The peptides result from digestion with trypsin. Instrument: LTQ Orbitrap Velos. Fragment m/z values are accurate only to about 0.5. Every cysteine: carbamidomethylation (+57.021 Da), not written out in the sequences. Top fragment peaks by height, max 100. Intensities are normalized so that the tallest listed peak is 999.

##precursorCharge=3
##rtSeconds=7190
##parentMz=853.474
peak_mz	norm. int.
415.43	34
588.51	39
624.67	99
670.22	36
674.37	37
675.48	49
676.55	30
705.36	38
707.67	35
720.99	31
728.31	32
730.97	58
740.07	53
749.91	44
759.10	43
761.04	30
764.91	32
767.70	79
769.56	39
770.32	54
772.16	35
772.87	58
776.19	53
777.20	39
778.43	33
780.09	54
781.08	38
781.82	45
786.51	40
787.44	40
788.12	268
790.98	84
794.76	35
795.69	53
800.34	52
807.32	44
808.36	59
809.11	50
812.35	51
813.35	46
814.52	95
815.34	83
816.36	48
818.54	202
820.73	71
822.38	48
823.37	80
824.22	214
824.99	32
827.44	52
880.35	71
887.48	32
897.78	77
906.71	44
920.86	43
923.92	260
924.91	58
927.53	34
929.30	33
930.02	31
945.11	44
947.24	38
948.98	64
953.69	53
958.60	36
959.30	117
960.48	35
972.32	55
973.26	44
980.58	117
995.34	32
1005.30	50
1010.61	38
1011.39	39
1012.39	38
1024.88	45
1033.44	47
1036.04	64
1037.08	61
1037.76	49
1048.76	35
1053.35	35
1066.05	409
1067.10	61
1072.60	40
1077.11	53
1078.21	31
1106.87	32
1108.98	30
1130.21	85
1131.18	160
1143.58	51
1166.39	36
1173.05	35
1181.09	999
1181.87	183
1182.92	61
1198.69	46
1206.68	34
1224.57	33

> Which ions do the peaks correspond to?
624.67 = y11++, 800.34 = b8+, 814.52 = y15-H2O++ or y23-H2O+++, 923.92 = y17++, 1066.05 = y20++, 1130.21 = y21++, 1181.09 = y22++

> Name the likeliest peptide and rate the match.
VVTEGNLSLGELVGRWFLVGVASR, probability 0.99

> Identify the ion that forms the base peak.
Ion y22++ is the peak at m/z 1181.09: the last 22 residues (TEGNLSLGELVGRWFLVGVASR), charge 2+.

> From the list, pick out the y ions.
y11, y17, y20, y21 and y22.